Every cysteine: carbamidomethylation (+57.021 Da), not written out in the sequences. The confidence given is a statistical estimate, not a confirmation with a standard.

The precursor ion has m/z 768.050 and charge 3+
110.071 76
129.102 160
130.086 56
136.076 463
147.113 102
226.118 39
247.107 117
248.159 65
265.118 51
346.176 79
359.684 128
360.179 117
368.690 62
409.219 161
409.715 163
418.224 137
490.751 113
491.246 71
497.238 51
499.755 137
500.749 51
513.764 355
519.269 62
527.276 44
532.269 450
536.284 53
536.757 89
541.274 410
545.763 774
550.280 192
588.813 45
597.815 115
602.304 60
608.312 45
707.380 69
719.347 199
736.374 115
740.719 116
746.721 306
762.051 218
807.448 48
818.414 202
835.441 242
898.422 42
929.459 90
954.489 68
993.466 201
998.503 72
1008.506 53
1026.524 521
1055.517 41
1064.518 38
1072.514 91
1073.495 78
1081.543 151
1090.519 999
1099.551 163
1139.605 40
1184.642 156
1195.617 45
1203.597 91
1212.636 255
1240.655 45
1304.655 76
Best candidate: QPREPQVYTLPPSREEM(ox)TK
Posterior probability: 90%
Alternatives: -
Bonds covered: 11 of 18; Residues the ladder does not order: Q1-P2, R3-P5, P12-E16
Assignments: 1090.519 y9; 545.763 y9^2; 1026.524 y9-CH4SO; 136.076 immonium Y; 541.274 b9-H2O^2; 513.764 y9-CH4SO^2; 746.721 prec-CH4SO^3; 1212.636 b10; 835.441 b7; 762.051 prec-H2O^3; 818.414 b7-NH3; 993.466 y8; 719.347 b6-NH3; 550.280 b9^2; 409.715 b7-NH3^2; 1099.551 b9; 409.219 b7-H2O^2; 129.102 y1-H2O; 1184.642 a10; 1081.543 b9-H2O; 418.224 b7^2; 499.755 b8^2; 359.684 b6-H2O^2; 360.179 b6-NH3^2; 247.107 int(YT-H2O); 597.815 b10-H2O^2; 736.374 b6; 490.751 b8-H2O^2; 147.113 y1; 1072.514 y9-H2O; 1203.597 y10; 536.757 y9-H2O^2; 1073.495 y9-NH3; 1304.655 y11; 998.503 b8; 491.246 b8-NH3^2; 707.380 int(PREPQV); 954.489 b16^2; 248.159 y2; 368.690 b6^2; 602.304 y10^2; 130.086 y1-NH3; 265.118 int(YT); 497.238 y8^2; 807.448 a7; 608.312 b5; 1240.655 y11-CH4SO; 1195.617 b10-NH3; 1139.605 y10-CH4SO; 226.118 b2

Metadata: Sample origin: Homo sapiens. Experimental condition: material: urine; clinical group: healthy; extract: protein fraction (ultrafiltration retentate, digested); fraction: fraction 7-9; method: LC-MS/MS, Q Exactive. Fragmentation used: HCD.